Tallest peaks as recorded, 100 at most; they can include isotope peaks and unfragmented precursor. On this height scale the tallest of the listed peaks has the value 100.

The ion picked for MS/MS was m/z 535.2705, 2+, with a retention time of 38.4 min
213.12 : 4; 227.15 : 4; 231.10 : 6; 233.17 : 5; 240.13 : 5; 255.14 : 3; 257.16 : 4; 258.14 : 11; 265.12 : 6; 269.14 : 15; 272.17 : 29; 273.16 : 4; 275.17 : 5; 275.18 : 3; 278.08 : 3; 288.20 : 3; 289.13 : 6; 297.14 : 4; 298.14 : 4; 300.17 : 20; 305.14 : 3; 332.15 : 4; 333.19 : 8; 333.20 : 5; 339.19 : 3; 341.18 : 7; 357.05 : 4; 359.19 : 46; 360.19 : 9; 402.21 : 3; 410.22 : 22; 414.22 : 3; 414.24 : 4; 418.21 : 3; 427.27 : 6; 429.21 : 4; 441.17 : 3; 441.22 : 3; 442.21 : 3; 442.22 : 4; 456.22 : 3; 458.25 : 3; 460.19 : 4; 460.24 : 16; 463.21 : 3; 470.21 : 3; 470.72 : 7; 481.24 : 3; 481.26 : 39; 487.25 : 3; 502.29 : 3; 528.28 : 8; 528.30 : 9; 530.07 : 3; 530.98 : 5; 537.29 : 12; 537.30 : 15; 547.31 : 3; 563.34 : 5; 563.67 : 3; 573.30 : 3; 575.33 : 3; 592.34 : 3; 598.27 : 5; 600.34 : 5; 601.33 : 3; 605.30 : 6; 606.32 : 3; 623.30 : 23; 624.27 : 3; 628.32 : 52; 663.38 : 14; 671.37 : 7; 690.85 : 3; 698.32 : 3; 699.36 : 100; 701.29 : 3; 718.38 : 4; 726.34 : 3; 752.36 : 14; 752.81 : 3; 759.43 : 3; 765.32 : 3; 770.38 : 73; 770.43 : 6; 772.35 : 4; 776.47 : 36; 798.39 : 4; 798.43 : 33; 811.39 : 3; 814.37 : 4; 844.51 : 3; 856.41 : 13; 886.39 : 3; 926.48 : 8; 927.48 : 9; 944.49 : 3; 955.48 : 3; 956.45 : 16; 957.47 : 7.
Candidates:
- LWFYTPDK, firm, 99%
Mods: none
Elemental formula: C54H72N10O13
Monoisotopic mass: 1068.5280 Da
Share of listed intensity explained: 28%
Bonds covered: 5 of 7
Peak assignments: a2 at 272.17 | b2 at 300.17 | y3-H2O at 341.18 | y3 at 359.19 | y4 at 460.24 | y7-NH3(2+) at 470.21 | int. WFYT at 598.27 | y5-H2O at 605.30 | y5 at 623.30 | y6-H2O at 752.36 | y6 at 770.38 | y7 at 956.45

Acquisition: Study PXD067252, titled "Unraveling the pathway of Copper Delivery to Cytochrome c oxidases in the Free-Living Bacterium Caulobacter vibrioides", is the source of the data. Sample source (organism): Caulobacter vibrioides NA1000. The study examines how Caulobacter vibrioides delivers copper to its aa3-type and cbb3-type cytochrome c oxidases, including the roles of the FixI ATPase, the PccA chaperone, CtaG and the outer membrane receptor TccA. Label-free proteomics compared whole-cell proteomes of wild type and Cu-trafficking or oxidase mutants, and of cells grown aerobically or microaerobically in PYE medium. The sample: strain: NA1000; material: whole cells. Digestion of the proteins employed trypsin. MS instrument: timsTOF Pro.